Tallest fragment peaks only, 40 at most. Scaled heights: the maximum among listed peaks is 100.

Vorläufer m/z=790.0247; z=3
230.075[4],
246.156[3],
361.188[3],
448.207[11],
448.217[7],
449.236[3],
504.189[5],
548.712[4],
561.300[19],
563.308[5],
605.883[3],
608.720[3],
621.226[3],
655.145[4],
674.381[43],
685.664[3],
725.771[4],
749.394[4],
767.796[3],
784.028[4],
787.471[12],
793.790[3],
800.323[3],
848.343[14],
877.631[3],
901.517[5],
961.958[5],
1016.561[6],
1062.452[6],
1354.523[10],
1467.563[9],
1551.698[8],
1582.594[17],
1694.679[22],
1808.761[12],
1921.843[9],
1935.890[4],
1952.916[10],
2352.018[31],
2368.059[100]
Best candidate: DSDVSNSLPDGVLDNILISDAR, carrying an iron(III) ion in place of three protons (+52.911 Da) at an undetermined site
Confidence: tentative
Alternative assignments: nothing close
Neutral mass: 2367.052 Da
Ion assignments: y2+ = 246.16, y3+ = 361.19, y4+ = 448.22, y5+ = 561.30, y6+ = 674.38, y7+ = 787.47, y8+ = 901.52, b5+ = 504.19, b14+ = 1467.56, b16+ = 1694.68, parent-H2O+++ = 784.03, parent+ = 2368.06

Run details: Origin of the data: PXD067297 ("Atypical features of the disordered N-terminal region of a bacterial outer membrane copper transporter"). The biological material was derived from Caulobacter vibrioides NA1000. Experimental condition: strain: NA1000; medium: PYE. Proteolytic enzyme: trypsin. Mass spectrometer: timsTOF Pro.